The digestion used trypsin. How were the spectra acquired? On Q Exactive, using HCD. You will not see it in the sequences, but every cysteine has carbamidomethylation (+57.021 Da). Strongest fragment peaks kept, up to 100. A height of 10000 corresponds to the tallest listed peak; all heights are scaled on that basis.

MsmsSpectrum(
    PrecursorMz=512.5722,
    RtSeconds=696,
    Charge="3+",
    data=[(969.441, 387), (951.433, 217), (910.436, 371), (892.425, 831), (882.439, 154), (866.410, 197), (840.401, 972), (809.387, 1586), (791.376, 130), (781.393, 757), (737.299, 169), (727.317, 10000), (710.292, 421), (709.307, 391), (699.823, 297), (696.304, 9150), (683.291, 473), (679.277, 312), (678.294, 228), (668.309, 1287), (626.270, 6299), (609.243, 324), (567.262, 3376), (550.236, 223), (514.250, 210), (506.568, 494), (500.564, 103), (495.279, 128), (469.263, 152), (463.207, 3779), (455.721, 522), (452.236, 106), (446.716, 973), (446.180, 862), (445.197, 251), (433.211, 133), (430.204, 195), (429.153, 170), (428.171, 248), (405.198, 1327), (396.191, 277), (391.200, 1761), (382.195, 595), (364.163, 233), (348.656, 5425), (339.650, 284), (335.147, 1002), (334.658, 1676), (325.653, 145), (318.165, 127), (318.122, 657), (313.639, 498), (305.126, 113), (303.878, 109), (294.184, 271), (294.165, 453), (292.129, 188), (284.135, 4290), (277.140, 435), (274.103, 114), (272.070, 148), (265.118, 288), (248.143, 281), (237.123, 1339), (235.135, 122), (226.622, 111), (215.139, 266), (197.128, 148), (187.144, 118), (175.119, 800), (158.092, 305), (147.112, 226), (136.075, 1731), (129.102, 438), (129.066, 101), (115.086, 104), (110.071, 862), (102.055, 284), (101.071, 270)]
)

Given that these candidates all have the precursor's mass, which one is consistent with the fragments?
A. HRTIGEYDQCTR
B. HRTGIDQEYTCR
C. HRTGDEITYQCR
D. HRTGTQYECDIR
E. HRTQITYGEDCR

The answer is C.

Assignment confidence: 99%
Peak labels:
mz,ion
101.071,immonium Q
102.055,immonium E
110.071,immonium H
136.075,immonium Y
158.092,y(1)-17
175.119,y(1)
187.144,internal IT-28
197.128,internal IT-18
215.139,internal IT
226.622,b(4)(2+)
237.123,internal TY-28
265.118,internal TY
274.103,internal TGD
277.140,b(2)-17
284.135,b(5)(2+)
292.129,internal YQ
294.165,b(2)
305.126,y(4)-17(2+)
313.639,y(4)(2+)
318.122,y(2)-17
335.147,y(2)
339.650,b(6)-18(2+)
348.656,b(6)(2+)
364.163,y(5)(2+)
396.191,b(7)-18(2+)
405.198,b(7)(2+)
430.204,internal RTGD
445.197,y(3)-18
446.180,y(3)-17
446.716,b(8)-18(2+)
452.236,b(4)
455.721,b(8)(2+)
463.207,y(3)
506.568,precursor-18(3+)
550.236,b(5)-17
567.262,b(5)
609.243,y(4)-17
626.270,y(4)
668.309,a(6)
678.294,b(6)-18
679.277,b(6)-17
696.304,b(6)
699.823,y(11)(2+)
709.307,y(5)-18
710.292,y(5)-17
727.317,y(5)
781.393,a(7)
791.376,b(7)-18
809.387,b(7)
840.401,y(6)
882.439,a(8)
892.425,b(8)-18
910.436,b(8)
951.433,y(7)-18
969.441,y(7)